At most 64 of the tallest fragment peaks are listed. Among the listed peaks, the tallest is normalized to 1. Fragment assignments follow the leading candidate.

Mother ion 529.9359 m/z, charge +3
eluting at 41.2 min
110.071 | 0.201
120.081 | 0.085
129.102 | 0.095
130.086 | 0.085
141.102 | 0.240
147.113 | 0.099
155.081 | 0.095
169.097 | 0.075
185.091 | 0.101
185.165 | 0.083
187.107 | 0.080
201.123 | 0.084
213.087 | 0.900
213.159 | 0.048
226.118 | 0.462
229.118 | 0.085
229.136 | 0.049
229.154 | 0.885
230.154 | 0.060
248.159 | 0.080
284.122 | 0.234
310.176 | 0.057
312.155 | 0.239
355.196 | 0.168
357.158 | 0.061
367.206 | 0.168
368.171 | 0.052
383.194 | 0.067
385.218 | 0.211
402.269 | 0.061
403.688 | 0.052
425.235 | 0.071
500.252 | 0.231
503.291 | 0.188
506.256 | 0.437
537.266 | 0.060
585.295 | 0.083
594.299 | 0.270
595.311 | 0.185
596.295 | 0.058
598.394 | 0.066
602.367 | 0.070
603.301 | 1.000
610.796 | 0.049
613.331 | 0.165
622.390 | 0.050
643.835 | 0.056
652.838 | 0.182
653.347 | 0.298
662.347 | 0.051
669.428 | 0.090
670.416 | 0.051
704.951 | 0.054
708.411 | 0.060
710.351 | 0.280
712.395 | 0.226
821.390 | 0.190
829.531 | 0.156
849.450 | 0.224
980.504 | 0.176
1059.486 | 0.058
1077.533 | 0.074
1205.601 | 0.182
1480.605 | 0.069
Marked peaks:
- imm(H), 110.071
- y(1)-H2O, 129.102
- y(1)-NH3, 130.086
- a(2), 141.102
- y(1), 147.113
- b(2), 169.097
- int. PD-CO, 185.091
- int. VI-CO, 185.165
- int. ID-CO, 201.123
- int. PD, 213.087
- int. VI, 213.159
- int. PQ, 226.118
- int. ID, 229.118
- y(2)-H2O, 230.154
- y(2), 248.159
- b(3), 284.122
- int. PDV, 312.155
- a(4), 355.196
- int. PQM, 357.158
- y(3)-H2O, 367.206
- int. MHV, 368.171
- b(4), 383.194
- y(3), 385.218
- y(7) 2+, 425.235
- y(4), 500.252
- y(13) 3+, 506.256
- int. PDVPQ, 537.266
- y(10)-H2O 2+, 594.299
- y(5)-H2O, 595.311
- y(5)-NH3, 596.295
- y(10) 2+, 603.301
- y(5), 613.331
- y(11)-H2O 2+, 643.835
- y(11) 2+, 652.838
- y(12) 2+, 710.351
- y(6), 712.395
- y(7), 849.450
- y(8), 980.504
- y(10), 1205.601
Sequence: APDVPQMHVIDHTK
Estimated confidence: near certain
Molecular formula: C69H110N20O21S; Calculated mass: 1586.7875 Da; Precursor error: -1.0 ppm; Share of listed intensity explained: 72%; Backbone bonds with an ion: 12 of 13; Protein match: Glutamine amidotransferase-like class 1 domain-containing protein 3, mitochondrial (GATD3, P0DPI2); Organism: Homo sapiens; Neutral mass: 1586.786 Da

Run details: The sample comes from Homo sapiens. The technique used to fragment the peptides was HCD.